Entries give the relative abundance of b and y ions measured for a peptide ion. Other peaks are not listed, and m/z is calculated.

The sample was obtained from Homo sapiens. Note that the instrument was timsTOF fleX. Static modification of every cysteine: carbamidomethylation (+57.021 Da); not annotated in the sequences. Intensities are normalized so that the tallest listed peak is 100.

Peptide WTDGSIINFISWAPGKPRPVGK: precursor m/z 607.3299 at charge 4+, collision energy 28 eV
640.37:100 (y12^2+),
696.91:69 (y13^2+),
827.46:68 (y15^2+),
460.18:67 (b4),
503.81:66 (y10^2+),
596.85:65 (y11^2+),
773.38:52 (b7),
653.41:51 (y6),
770.44:46 (y14^2+),
547.21:44 (b5),
935.58:44 (y9),
838.53:43 (y8),
887.45:34 (b16^2+),
781.50:32 (y7),
884.01:28 (y16^2+),
556.36:27 (y5),
468.29:23 (y9^2+),
1034.49:22 (b9),
887.43:21 (b8),
1234.61:18 (b11),
660.30:17 (b6),
1006.62:8 (y10)

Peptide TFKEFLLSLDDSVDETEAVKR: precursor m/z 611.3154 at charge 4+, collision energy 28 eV
682.32:100 (y12^2+),
523.78:96 (y9^2+),
838.92:89 (y15^2+),
624.81:84 (y11^2+),
738.86:71 (y13^2+),
766.41:58 (b6),
947.48:50 (y8),
782.38:46 (y14^2+),
653.33:33 (b5),
832.45:32 (y7),
602.36:21 (y5),
966.53:11 (b8)

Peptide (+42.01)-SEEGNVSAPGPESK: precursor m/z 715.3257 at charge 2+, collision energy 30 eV
614.31:100 (y6),
985.49:79 (y10),
685.35:38 (y7),
772.38:18 (y8),
234.14:16 (y2),
871.45:16 (y9)